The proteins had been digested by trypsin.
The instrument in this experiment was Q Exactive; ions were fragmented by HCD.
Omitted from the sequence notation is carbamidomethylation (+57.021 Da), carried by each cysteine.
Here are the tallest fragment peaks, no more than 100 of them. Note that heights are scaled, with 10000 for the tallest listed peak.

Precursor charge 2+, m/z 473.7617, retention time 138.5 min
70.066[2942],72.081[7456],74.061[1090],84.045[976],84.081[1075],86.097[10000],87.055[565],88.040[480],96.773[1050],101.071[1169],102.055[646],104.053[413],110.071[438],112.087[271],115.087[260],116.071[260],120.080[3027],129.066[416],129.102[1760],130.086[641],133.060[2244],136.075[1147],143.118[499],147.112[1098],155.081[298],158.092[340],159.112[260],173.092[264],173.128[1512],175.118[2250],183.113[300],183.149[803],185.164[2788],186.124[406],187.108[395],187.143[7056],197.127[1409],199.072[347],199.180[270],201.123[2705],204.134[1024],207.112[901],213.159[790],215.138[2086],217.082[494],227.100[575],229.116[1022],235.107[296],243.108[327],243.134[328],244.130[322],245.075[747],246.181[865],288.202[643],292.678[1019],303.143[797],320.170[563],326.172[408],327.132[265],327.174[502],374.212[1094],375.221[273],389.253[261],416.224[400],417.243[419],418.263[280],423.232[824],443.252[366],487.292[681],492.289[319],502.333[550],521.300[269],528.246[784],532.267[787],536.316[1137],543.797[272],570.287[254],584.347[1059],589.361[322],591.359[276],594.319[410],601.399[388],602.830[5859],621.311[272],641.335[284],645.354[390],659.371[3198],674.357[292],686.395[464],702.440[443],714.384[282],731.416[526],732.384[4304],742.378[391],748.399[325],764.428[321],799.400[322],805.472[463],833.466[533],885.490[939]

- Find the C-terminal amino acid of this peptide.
  R = arginine.

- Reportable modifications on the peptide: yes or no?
  No, none to report.

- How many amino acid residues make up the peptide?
  8 residues.

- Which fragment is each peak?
  175.118 is y1 +R; 288.202 is y2 +L; 417.243 is y3 +E; 532.267 is y4 +D; 645.354 is y5 +I; 732.384 is y6 +S; 423.232 is y7^2+ +L; 215.138 is b2 +TL; 158.092 is y1-NH3; 197.127 is b2-H2O; 74.061 is a1; 187.143 is a2; 84.045 is imm(E-H2O); 86.097 is imm(L/I); 88.040 is imm(D); 102.055 is imm(E); 112.087 is imm(R-NH3)

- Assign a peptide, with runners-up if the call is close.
  #1 TLSIDELR: 0.99

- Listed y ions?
  y1, y2, y3, y4, y5, y6 and y7.

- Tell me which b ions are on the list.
  b2.

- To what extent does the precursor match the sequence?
  The mass error is -4.5 ppm, as the calculated m/z is 473.7638.

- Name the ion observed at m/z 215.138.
  Assignment for m/z 215.138: b2, i.e. the first 2 residues (TL), charge 1+.